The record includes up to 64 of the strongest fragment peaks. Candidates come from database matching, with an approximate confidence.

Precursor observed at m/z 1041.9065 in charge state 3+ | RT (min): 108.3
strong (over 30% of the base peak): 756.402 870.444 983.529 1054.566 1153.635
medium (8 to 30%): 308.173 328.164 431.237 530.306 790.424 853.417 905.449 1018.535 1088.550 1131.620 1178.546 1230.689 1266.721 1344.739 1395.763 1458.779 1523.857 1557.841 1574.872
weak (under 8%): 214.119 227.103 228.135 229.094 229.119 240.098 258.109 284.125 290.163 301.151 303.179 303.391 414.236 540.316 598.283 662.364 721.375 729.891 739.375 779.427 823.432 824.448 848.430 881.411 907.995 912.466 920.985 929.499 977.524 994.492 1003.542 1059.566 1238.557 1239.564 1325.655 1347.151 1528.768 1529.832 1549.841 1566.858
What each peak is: none made
Best hit: none found
Neutral mass: 3122.698 Da

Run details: The origin of the sample is Methanococcus maripaludis. Sample conditions: strain: JJ (DSM 2067); genome: CP026606; material: cells; medium: McSe medium. The protein sample was treated with trypsin for digestion. These are HCD spectra acquired on Q Exactive.